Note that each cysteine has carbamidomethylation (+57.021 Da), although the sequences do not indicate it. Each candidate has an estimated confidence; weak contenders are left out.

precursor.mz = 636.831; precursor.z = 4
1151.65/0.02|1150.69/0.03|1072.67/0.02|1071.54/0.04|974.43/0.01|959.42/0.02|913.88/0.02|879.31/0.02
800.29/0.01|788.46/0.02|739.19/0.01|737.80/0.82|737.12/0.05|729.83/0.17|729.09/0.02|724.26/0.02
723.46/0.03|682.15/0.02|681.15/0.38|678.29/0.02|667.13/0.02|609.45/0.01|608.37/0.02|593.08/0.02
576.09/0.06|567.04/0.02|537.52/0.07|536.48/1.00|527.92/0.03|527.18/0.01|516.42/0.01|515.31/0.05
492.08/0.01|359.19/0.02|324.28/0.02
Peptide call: HLDDRWLTIPIIPGECIRPNE
Probability: 0.90
Mods: only the fixed ones; Monoisotopic mass: 2543.2955 Da; Intensity explained: 84%; Cleavages seen: 6 of 20; Species: Schizosaccharomyces pombe; Neutral mass: 2543.295 Da; Residues whose order the peaks leave open: H1-I9, P10-I11, P13-E15, C16-I17, P19-E21
Peak annotations:
y4+ 515.31
y4+ isotope 516.42
y9++ 536.48
b9++ 576.09
b11++ 681.15
b18+++ 729.83
b12++ 737.80
y6+ 788.46
y9+ 1071.54
y9+ isotope 1072.67
b9+ 1150.69
b9+ isotope 1151.65

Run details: Sample species: Schizosaccharomyces pombe OY26. Sample details: strain: oy26; material: whole cell lysate; extract: in-gel digest with GluC. Protein cleavage by Glu-C. The instrument in this experiment was LTQ Orbitrap Elite; ions were fragmented by CID. MS2 resolution: low (0.5 m/z tolerance).